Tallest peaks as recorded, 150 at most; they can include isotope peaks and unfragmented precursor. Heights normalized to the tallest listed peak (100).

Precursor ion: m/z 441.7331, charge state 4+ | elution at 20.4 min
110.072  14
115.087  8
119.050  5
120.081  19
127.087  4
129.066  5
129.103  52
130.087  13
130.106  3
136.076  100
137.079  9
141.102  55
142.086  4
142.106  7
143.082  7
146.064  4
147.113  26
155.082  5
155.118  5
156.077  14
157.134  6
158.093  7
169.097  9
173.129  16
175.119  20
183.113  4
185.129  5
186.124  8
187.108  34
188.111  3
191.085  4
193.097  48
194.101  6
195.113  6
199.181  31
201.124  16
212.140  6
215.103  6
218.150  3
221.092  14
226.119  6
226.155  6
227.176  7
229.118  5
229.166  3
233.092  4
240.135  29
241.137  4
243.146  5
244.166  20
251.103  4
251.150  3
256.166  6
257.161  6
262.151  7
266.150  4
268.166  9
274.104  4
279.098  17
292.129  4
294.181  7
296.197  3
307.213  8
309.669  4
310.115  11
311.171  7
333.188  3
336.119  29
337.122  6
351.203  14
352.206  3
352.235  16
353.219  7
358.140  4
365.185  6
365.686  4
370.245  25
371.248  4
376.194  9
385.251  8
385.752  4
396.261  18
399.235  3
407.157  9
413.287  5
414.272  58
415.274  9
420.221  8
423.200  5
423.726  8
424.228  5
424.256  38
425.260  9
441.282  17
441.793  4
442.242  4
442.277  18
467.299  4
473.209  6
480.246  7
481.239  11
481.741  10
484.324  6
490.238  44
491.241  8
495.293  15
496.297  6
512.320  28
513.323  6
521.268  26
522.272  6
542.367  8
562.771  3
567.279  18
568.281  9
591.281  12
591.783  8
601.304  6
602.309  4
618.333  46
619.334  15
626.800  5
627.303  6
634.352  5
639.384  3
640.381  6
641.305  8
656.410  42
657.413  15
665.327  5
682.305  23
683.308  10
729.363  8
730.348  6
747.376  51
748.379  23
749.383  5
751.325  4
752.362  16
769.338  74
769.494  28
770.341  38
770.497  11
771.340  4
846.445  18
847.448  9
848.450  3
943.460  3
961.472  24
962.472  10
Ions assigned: 120.081 b2-H2O^2+, 136.076 immonium Y, 137.079 immonium Y 13C, 158.093 y1-NH3, 175.119 y1, 186.124 b1, 212.140 b4-H2O^2+, 229.166 a2, 240.135 b2-NH3, 241.137 b2-NH3 13C, 256.166 internal ALA, 257.161 b2, 262.151 y2, 292.129 internal AGY, 309.669 y5^2+, 336.119 internal GYD, 337.122 internal GYD 13C, 352.235 b3-H2O, 353.219 b3-NH3, 365.185 y6-H2O^2+, 365.686 y6-H2O^2+ 13C, 370.245 b3, 371.248 b3 13C, 376.194 y3, 407.157 internal AGYD, 423.726 y7^2+, 424.228 y7^2+ 13C, 424.256 b4-NH3, 425.260 b4-NH3 13C, 473.209 y4-NH3, 481.239 y8^2+, 481.741 y8^2+ 13C, 484.324 a5, 490.238 y4, 491.241 y4 13C, 495.293 b5-NH3, 496.297 b5-NH3 13C, 512.320 b5, 513.323 b5 13C, 562.771 y9^2+, 591.281 y10^2+, 591.783 y10^2+ 13C, 601.304 y5-NH3, 602.309 y5-NH3 13C, 618.333 y5, 619.334 y5 13C, 626.800 y11^2+, 627.303 y11^2+ 13C, 640.381 b7, 729.363 y6-H2O, 730.348 y6-NH3, 747.376 y6, 748.379 y6 13C, 749.383 y6 13C2, 846.445 y7, 847.448 y7 13C, 848.450 y7 13C2, 943.460 y8-H2O, 961.472 y8, 962.472 y8 13C
Candidates, best first:
  [Carbamidomethyl]-KALAAAGYDVEKNNSR (confidence 70%)
  K[Carbamidomethyl]ALAAAGYDVEKNNSR (confidence 20%)
The doubt is over which residue is modified.
Measured neutral mass: 1762.903 Da

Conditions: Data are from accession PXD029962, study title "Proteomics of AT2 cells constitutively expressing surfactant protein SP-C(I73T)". The sample was sourced from Mus musculus. Sample conditions: strain: C57BL/6J; material: isolated lung alveolar type 2 cells; genotype: wild type (WT/CreERT). The proteins were cleaved with trypsin. Which instrument and fragmentation? Q Exactive HF and HCD.